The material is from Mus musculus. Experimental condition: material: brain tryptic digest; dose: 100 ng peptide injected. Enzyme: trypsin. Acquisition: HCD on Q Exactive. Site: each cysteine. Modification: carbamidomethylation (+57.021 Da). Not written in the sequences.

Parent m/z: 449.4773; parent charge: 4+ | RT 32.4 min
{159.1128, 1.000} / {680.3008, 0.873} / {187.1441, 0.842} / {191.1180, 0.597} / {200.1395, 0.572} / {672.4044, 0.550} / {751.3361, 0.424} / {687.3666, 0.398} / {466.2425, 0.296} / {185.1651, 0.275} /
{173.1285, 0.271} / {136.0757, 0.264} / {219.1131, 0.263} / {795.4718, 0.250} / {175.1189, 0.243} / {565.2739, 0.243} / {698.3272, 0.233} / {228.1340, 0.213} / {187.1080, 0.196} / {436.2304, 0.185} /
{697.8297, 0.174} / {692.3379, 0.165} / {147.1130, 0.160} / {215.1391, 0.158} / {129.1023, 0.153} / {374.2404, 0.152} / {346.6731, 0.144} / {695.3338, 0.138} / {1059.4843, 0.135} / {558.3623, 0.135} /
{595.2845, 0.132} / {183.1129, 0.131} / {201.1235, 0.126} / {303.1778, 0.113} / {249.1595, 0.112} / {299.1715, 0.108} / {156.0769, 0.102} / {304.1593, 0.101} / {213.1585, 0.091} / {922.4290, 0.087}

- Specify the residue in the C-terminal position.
  Arginine (R).

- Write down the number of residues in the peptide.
  Peptide length = 15 residues.

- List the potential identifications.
  SVTLPTHHETPEYQR [0.99]

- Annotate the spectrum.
  136.0757 imm(Y), 159.1128 a(2), 175.1189 y(1), 187.1080 b(2), 303.1778 y(2), 346.6731 y(5)^2, 466.2425 y(3), 595.2845 y(4), 692.3379 y(5), 697.8297 y(11)^2, 698.3272 y(11)^2 13C, 922.4290 y(7), 1059.4843 y(8)

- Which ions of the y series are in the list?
  y1, y2, y3, y4, y5, y7, y8 and y11.

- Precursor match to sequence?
  Against the calculated m/z of 449.4747, the error is +5.8 ppm.